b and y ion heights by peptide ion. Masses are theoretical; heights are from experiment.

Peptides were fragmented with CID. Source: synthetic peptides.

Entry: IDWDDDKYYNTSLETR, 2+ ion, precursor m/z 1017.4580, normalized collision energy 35
* 405.209:3 <y3>
* 518.293:2 <y4>
* 530.225:3 <b4>
* 605.325:10 <y5>
* 637.822:3 <y10++>
* 645.251:5 <b5>
* 695.336:6 <y11++>
* 706.373:13 <y6>
* 752.849:10 <y12++>
* 758.815:2 <b12++>
* 760.278:9 <b6>
* 810.363:3 <y13++>
* 820.416:25 <y7>
* 888.373:7 <b7>
* 903.402:100 <y14++>
* 960.916:12 <y15++>
* 983.479:53 <y8>
* 1051.437:14 <b8>
* 1146.543:66 <y9>
* 1214.500:9 <b9>
* 1274.638:31 <y10>
* 1328.543:4 <b10>
* 1389.664:21 <y11>
* 1429.591:3 <b11>
* 1504.691:9 <y12>
* 1516.623:1 <b12>
* 1619.718:3 <y13>
* 1629.707:2 <b13>
* 1758.749:6 <b14>
* 1859.797:1 <b15>

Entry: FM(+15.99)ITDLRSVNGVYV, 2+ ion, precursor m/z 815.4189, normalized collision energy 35
* 281.150:26 <y2>
* 295.111:6 <b2>
* 380.218:2 <y3>
* 408.195:5 <b3>
* 437.239:4 <y4>
* 490.747:3 <b8++>
* 503.788:2 <y9++>
* 509.243:5 <b4>
* 540.281:2 <b9++>
* 551.282:6 <y5>
* 561.301:3 <y10++>
* 597.303:5 <b10++>
* 624.270:10 <b5>
* 625.814:13 <b11++>
* 650.351:4 <y6>
* 668.367:4 <y12++>
* 675.348:85 <b12++>
* 737.354:12 <b6>
* 756.879:100 <b13++>
* 893.455:23 <b7>
* 980.487:2 <b8>
* 1006.568:7 <y9>
* 1079.555:25 <b9>
* 1121.595:6 <y10>
* 1193.598:11 <b10>
* 1222.643:9 <y11>
* 1250.620:3 <b11>
* 1335.727:8 <y12>
* 1349.688:67 <b12>

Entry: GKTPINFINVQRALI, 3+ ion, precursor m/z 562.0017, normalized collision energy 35
* 186.124:3 <b2>
* 245.186:5 <y2>
* 350.229:3 <y6++>
* 379.713:5 <b7++>
* 407.251:3 <y7++>
* 436.255:11 <b8++>
* 463.793:3 <y8++>
* 472.324:10 <y4>
* 493.277:7 <b9++>
* 497.308:2 <b5>
* 537.327:3 <y9++>
* 542.811:8 <b10++>
* 594.348:3 <y10++>
* 600.383:23 <y5>
* 606.840:7 <b11++>
* 611.351:2 <b6>
* 684.891:16 <b12++>
* 699.451:15 <y6>
* 720.410:100 <b13++>
* 749.941:5 <y13++>
* 758.420:5 <b7>
* 776.952:98 <b14++>
* 813.494:26 <y7>
* 871.504:5 <b8>
* 926.578:3 <y8>

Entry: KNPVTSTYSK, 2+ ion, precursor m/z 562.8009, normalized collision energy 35
* 234.145:3 <y2>
* 243.145:12 <b2>
* 397.208:2 <y3>
* 439.266:3 <b4>
* 441.732:9 <y8++>
* 489.748:5 <b9++>
* 498.256:4 <y4>
* 498.753:18 <y9++>
* 540.314:9 <b5>
* 585.288:6 <y5>
* 627.346:5 <b6>
* 686.336:13 <y6>
* 728.394:2 <b7>
* 785.404:4 <y7>
* 882.457:100 <y8>
* 891.457:4 <b8>
* 978.489:6 <b9>
* 996.500:49 <y9>